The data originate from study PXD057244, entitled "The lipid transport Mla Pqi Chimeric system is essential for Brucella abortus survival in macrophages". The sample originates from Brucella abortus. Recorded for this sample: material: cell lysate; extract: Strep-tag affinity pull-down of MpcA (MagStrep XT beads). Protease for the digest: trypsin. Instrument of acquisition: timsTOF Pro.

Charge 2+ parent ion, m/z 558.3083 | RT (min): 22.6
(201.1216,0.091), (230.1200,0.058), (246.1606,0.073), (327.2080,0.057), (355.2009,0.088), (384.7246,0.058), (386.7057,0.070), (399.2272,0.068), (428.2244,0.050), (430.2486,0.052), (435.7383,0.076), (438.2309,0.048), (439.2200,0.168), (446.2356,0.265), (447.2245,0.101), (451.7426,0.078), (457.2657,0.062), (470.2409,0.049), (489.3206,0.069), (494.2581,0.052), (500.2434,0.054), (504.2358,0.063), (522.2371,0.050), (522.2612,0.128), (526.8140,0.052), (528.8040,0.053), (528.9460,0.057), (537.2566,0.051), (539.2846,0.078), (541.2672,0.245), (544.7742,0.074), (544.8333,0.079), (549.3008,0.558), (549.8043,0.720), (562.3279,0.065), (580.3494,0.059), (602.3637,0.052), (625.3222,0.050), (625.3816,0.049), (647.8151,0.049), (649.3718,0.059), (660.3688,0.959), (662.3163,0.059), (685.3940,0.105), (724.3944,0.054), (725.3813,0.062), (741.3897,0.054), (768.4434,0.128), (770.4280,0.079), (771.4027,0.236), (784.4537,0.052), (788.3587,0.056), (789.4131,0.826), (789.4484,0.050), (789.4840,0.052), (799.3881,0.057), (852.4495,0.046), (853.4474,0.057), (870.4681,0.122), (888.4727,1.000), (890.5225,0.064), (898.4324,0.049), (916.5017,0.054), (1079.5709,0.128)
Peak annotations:
246.1606,y2
327.2080,b3
428.2244,y4-H2O
435.7383,y8-H2O++
438.2309,b4-H2O
439.2200,b4-NH3
446.2356,y4
539.2846,b5-H2O
549.3008,parent-H2O++
549.8043,parent-H2O++ 13C
660.3688,y6
724.3944,b7-NH3
771.4027,y7-H2O
789.4131,y7
852.4495,b8-H2O
870.4681,b8
888.4727,y8
Candidate: QVVETLAEAR
How sure: 99%
Formula: C47H82N14O17 | Precursor error: +3.4 ppm | Matched intensity: 62% | Bonds covered: 5 of 9 | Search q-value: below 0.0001 | Source protein: Protein HflC (hflC, Q57CB2) | Protein positions: 218-227